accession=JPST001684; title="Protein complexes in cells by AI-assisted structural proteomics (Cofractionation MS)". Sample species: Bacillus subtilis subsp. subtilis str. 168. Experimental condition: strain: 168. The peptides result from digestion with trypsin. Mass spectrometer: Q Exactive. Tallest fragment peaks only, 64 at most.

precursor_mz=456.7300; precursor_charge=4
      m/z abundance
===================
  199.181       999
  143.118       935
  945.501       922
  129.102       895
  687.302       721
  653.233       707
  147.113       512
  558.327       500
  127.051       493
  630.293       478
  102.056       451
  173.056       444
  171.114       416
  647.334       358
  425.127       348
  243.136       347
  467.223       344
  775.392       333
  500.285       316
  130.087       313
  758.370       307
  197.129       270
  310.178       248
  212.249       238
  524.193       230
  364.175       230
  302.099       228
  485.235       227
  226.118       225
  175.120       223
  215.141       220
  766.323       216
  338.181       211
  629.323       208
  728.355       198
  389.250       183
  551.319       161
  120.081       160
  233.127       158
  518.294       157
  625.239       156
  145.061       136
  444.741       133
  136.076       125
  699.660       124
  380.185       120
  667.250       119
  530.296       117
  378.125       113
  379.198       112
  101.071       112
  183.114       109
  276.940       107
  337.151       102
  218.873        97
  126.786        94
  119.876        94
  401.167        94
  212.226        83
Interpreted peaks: {"101.07": "imm Q", "102.06": "imm E", "129.10": "a2", "130.09": "y1-NH3", "147.11": "y1", "379.20": "y6-H2O++", "389.25": "y3", "425.13": "b4", "444.74": "y7++", "500.29": "y4-H2O", "518.29": "y4", "524.19": "b5", "625.24": "a6", "629.32": "y5-H2O", "647.33": "y5", "653.23": "b6", "758.37": "y6-NH3", "766.32": "b7", "775.39": "y6", "945.50": "y8"}
Peptide: VGDEVEIIGLQEENKK plus an aluminium ion in place of three protons (+23.958 Da), site not determined
Est. probability: 90%
Other possibilities: none found
Source protein: Elongation factor Tu (tuf, P33166)
Taxon: Bacillus subtilis